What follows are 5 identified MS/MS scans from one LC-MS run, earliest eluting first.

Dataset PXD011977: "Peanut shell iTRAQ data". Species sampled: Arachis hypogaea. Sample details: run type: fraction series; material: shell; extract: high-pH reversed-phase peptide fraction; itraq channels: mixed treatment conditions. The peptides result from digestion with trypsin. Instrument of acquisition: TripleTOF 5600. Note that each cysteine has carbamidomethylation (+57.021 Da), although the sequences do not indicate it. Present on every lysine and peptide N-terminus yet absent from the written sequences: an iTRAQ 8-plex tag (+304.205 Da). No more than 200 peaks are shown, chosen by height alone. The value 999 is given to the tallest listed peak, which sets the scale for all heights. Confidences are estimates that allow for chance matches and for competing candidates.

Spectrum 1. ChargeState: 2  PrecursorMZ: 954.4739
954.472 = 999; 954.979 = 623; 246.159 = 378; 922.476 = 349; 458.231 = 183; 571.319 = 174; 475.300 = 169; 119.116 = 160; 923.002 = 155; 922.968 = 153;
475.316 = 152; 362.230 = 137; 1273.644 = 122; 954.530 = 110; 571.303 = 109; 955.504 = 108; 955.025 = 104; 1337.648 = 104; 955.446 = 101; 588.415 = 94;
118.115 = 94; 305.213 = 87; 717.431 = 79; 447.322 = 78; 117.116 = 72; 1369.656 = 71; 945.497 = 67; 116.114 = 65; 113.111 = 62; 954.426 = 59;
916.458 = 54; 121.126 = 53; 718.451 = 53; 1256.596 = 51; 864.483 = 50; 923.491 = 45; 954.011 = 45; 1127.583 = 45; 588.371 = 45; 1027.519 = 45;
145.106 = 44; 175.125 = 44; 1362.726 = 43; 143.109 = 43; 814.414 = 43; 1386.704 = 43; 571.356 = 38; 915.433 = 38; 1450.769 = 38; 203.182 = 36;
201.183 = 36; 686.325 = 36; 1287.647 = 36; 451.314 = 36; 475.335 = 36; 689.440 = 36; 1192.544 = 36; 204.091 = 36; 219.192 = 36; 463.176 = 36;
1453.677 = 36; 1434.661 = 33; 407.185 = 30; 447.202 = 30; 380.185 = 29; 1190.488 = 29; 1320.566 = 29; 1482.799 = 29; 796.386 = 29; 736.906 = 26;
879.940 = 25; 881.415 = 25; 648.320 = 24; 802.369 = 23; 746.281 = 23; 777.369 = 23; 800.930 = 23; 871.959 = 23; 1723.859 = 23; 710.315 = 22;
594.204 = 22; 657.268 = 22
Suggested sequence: GIIEM[Oxidation]ETQDIPDAR
Estimated confidence: 99%
Calculated monoisotopic mass: 1906.9613 Da; Error: -14.7 ppm; Intensity explained: 32%; Cleavages seen: 10 of 13; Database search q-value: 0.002
Interpreted peaks:
- reporter ion, 113.111
- reporter ion, 116.114
- reporter ion, 117.116
- reporter ion, 118.115
- reporter ion, 119.116
- y2, 246.159
- cleaved tag, 305.213
- b1, 362.230
- a2, 447.322
- y4, 458.231
- b2, 475.316
- y5, 571.319
- b4, 717.431
- y7-H2O, 796.386
- y7, 814.414
- b5, 864.483
- y8, 915.433
- precursor-H2O²⁺, 945.497
- b9-CH4SO, 1273.644
- y11, 1320.566
- b9, 1337.648
- y12-CH4SO, 1369.656

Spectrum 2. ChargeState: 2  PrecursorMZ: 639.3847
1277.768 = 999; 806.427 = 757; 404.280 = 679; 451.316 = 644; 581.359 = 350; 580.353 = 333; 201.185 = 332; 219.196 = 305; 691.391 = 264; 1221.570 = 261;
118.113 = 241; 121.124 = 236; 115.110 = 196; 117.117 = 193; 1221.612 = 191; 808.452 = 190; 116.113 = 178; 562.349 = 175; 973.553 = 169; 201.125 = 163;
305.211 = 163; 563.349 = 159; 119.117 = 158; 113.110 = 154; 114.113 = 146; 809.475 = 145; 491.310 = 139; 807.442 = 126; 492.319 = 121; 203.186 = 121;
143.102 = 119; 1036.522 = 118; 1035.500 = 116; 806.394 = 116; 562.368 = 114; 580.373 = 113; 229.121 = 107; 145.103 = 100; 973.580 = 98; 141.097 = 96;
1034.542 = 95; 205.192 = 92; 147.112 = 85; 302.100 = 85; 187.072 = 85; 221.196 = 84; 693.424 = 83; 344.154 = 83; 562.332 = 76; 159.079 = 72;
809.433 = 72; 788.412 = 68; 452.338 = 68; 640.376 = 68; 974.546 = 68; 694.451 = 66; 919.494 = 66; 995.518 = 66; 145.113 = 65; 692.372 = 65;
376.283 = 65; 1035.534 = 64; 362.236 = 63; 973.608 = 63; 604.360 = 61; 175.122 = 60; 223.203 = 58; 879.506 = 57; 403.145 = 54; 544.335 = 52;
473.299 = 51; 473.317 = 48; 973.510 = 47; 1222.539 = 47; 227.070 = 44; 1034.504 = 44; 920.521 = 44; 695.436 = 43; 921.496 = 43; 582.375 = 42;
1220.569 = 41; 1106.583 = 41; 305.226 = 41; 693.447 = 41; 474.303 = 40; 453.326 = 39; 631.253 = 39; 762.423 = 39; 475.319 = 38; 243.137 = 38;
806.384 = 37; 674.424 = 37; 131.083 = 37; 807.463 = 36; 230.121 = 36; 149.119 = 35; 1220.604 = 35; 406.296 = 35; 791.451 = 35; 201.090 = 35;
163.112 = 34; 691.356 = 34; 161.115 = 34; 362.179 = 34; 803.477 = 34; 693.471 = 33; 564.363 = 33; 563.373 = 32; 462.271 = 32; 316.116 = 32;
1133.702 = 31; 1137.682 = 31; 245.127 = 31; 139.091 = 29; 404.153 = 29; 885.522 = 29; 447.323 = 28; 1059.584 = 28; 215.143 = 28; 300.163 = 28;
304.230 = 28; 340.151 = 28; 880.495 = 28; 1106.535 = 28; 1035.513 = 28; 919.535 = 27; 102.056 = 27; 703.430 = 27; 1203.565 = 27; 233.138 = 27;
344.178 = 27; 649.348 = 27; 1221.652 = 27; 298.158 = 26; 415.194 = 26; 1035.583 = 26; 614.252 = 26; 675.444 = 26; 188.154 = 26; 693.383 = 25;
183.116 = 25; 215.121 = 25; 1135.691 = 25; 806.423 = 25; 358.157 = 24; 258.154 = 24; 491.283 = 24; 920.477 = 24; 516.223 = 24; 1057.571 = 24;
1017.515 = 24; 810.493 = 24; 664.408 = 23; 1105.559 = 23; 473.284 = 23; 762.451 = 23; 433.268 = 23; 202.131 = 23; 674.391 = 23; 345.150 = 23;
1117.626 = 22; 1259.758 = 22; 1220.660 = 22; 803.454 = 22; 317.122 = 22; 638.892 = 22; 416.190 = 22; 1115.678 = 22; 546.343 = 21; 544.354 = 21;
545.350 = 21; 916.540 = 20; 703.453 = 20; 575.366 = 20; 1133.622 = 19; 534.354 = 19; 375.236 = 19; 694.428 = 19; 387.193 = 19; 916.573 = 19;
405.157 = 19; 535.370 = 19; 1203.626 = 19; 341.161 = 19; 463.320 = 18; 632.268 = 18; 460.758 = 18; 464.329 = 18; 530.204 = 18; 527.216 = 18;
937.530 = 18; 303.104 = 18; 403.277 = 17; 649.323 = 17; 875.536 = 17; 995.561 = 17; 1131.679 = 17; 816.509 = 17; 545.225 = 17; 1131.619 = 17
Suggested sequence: GIEVISLSR
Estimated confidence: 90%
Calculated monoisotopic mass: 1276.7658 Da; Error: -8.5 ppm; Intensity explained: 12%; Cleavages seen: 7 of 8; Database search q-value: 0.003; Protein's organism: Arachis hypogaea
Interpreted peaks:
- imm E, 102.056
- reporter ion, 113.110
- reporter ion, 114.113
- reporter ion, 115.110
- reporter ion, 116.113
- reporter ion, 117.117
- reporter ion, 118.113
- reporter ion, 119.117
- y1, 175.122
- y2-NH3, 245.127
- b1, 362.236
- y3, 375.236
- a2, 447.323
- y4, 462.271
- b2, 475.319
- y5, 575.366
- b3, 604.360
- y6, 674.424
- b4, 703.430
- y7, 803.477
- b5, 816.509
- y8, 916.540
Probably co-isolated: VSAEDLDADLEK (3+, m/z 638.34): y3 693.447, b5 806.427, b7 1034.542, b9 1220.604

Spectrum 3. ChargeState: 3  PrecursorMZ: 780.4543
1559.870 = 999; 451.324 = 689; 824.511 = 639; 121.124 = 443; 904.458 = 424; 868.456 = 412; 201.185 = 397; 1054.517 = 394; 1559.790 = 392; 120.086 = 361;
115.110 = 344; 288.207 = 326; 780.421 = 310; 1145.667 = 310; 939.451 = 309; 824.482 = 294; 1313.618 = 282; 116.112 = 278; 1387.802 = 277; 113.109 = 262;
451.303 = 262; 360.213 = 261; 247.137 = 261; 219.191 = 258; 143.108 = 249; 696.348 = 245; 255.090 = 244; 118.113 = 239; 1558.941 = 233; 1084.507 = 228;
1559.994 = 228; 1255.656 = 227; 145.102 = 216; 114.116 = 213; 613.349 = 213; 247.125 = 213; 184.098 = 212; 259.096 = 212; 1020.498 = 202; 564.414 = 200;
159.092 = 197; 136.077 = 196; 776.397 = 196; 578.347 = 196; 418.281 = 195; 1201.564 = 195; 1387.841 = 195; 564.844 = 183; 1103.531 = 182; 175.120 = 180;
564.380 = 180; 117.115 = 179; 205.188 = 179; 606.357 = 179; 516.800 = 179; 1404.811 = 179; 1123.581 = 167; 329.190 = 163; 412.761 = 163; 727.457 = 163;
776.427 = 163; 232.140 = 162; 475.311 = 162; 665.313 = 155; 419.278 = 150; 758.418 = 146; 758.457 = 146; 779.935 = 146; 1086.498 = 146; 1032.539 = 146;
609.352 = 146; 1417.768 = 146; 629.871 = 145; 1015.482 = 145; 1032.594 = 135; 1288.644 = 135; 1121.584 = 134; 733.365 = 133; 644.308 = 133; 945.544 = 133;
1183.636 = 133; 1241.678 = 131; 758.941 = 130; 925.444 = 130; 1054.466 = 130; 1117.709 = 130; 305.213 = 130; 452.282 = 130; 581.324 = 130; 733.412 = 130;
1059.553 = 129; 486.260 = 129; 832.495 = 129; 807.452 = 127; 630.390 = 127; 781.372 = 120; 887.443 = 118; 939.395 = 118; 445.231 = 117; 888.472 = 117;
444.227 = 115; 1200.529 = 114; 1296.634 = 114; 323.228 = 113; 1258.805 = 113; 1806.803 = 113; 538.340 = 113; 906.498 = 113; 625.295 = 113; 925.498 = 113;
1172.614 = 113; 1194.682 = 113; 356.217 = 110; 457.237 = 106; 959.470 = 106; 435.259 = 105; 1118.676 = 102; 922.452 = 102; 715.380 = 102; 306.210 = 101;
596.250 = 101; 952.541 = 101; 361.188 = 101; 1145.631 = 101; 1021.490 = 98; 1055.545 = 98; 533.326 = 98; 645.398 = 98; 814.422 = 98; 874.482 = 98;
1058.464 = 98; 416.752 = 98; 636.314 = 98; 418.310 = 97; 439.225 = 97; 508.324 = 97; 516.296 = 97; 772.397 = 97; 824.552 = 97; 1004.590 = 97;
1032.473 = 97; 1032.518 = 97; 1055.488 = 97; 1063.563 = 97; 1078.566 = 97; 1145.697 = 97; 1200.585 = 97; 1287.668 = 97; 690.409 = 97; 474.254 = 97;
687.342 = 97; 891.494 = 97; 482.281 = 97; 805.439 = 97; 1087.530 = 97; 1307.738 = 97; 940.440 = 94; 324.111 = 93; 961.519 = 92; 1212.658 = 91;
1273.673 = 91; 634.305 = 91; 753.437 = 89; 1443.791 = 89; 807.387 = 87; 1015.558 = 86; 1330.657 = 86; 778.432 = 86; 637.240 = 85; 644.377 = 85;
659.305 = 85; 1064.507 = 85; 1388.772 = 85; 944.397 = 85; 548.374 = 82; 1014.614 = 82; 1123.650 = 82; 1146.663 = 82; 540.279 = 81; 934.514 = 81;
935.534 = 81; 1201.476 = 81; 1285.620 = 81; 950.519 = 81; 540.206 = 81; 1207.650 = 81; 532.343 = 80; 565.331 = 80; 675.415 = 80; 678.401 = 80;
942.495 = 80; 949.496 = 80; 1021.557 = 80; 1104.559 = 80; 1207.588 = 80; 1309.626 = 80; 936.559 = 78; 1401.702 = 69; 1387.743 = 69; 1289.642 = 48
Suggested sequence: RLEELSLLEQPYIK
Estimated confidence: 90%
Calculated monoisotopic mass: 2338.3722 Da; Error: -13.3 ppm; Intensity explained: 17%; Cleavages seen: 8 of 13; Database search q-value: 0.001; Protein's organism: Arachis hypogaea
Interpreted peaks:
- reporter ion, 113.109
- reporter ion, 114.116
- reporter ion, 115.110
- reporter ion, 116.112
- reporter ion, 117.115
- reporter ion, 118.113
- imm Y, 136.077
- cleaved tag, 305.213
- y4²⁺, 412.761
- y1, 451.324
- b6²⁺, 516.800
- y8-H2O²⁺, 645.398
- y3, 727.457
- y4, 824.511
- b4, 832.495
- y12-H2O²⁺, 874.482
- y5-NH3, 935.534
- b5, 945.544
- b6-NH3, 1015.558
- b6, 1032.594
- b7, 1145.667
- b7+i, 1146.663
- y7, 1194.682
- b9, 1387.802
Probably co-isolated: LGMFDGEPSAQQYGNLGPR (3+, m/z 781.05): y1 175.120, y3 329.190, b3 606.357, y7 776.397, y8 904.458, y9 1032.518, b7 1054.517, b10 1309.626

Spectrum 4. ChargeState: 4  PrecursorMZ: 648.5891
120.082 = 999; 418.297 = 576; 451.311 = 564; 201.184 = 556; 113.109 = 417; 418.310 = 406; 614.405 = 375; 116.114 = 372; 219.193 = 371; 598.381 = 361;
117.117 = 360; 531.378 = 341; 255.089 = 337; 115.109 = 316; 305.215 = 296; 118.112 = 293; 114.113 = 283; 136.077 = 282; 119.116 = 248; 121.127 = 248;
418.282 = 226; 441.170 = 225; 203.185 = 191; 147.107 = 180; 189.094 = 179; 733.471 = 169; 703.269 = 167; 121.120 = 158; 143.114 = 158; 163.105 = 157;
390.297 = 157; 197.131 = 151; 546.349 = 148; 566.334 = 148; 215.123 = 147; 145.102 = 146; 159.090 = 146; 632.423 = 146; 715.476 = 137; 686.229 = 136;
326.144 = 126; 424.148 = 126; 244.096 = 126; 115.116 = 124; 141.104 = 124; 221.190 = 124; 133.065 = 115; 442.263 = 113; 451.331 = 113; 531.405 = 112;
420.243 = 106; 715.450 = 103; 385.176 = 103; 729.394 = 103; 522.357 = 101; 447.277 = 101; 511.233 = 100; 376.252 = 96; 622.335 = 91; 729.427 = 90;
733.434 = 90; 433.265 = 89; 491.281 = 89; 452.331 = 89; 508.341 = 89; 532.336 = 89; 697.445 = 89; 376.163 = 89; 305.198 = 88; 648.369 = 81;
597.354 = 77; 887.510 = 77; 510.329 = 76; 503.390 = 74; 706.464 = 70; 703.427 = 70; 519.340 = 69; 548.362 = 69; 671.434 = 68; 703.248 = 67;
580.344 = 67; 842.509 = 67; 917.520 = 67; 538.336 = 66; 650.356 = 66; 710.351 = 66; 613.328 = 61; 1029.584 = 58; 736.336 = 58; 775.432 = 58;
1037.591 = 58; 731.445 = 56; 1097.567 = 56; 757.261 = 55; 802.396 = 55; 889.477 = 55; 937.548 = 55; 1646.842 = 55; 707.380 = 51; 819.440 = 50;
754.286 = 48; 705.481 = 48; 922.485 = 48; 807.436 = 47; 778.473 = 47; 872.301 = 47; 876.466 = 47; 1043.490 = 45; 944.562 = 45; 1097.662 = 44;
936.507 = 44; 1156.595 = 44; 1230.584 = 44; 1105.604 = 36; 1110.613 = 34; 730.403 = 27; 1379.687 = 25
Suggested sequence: LLTTPNNDFDADQLMFK
Estimated confidence: 99%
Calculated monoisotopic mass: 2590.3562 Da; Error: -11.2 ppm; Intensity explained: 36%; Cleavages seen: 9 of 16; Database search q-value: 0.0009
Interpreted peaks:
- reporter ion, 113.109
- reporter ion, 114.113
- reporter ion, 115.109
- reporter ion, 115.116
- reporter ion, 116.114
- reporter ion, 117.117
- reporter ion, 118.112
- reporter ion, 119.116
- reporter ion, 121.120
- PNN internal, 326.144
- a1, 390.297
- b1, 418.297
- PNND internal, 441.170
- y1, 451.311
- a2, 503.390
- b2, 531.378
- y2, 598.381
- b3-H2O, 614.405
- b3, 632.423
- a4, 705.481
- b4-H2O, 715.476
- y3, 729.427
- b4, 733.471
- y4, 842.509
- b6, 944.562
- b8-NH3, 1156.595

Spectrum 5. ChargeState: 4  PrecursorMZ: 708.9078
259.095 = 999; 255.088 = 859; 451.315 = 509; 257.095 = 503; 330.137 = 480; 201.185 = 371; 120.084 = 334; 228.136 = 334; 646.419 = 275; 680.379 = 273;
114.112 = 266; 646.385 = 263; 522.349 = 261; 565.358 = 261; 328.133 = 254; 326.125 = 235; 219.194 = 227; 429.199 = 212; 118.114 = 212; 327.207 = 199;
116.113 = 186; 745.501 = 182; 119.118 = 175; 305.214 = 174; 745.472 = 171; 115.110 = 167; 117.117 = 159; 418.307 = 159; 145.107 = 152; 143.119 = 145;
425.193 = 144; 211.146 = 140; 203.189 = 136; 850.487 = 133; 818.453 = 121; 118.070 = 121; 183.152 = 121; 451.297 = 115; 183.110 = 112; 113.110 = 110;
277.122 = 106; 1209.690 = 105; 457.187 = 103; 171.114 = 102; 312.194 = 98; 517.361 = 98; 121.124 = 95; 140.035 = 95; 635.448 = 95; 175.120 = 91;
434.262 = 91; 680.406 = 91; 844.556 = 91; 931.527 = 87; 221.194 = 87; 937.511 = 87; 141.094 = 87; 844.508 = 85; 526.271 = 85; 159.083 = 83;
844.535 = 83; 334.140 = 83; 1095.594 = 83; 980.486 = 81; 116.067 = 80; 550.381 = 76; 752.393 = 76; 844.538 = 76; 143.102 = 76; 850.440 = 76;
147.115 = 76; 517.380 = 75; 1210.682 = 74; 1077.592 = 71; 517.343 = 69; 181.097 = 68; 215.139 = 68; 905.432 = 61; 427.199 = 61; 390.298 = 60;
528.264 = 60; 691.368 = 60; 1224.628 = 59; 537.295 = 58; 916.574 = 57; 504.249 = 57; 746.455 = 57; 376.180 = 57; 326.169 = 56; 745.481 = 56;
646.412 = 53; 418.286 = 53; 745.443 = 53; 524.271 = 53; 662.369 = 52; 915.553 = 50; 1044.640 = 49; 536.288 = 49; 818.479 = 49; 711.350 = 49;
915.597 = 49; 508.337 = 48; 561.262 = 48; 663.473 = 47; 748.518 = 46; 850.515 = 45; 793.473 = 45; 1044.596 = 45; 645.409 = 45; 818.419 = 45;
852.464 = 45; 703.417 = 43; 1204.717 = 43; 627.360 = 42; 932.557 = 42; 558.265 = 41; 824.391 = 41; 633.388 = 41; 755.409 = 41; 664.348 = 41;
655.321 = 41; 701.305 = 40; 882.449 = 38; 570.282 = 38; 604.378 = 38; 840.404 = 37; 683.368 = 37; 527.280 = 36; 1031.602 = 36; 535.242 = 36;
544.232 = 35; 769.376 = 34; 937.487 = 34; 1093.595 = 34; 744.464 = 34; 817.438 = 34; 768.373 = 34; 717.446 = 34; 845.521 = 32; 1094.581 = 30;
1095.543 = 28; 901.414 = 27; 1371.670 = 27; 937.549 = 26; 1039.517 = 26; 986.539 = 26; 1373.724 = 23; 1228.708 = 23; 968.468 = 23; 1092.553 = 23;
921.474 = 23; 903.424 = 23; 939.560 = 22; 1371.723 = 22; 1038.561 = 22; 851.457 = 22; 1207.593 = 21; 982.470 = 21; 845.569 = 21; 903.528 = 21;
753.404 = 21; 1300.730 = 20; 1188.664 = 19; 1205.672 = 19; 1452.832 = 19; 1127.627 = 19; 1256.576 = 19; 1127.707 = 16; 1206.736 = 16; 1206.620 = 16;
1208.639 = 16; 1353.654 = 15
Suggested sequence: IVEVVAETTAPLTPTEELLAK
Estimated confidence: 90%
Calculated monoisotopic mass: 2831.6357 Da; Error: -11.9 ppm; Intensity explained: 19%; Cleavages seen: 12 of 20; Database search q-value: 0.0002
Interpreted peaks:
- reporter ion, 113.110
- reporter ion, 114.112
- reporter ion, 115.110
- reporter ion, 116.113
- reporter ion, 117.117
- reporter ion, 118.114
- reporter ion, 119.118
- cleaved tag, 305.214
- a1, 390.298
- y1, 451.315
- b2, 517.361
- y2, 522.349
- y3, 635.448
- b3, 646.412
- b4, 745.472
- y4, 748.518
- y13²⁺, 844.508
- b5, 844.538
- b6, 915.597
- y16-NH3²⁺, 986.539
- y17²⁺, 1044.596
- b7, 1044.640
- y8, 1204.717
- b9-H2O, 1228.708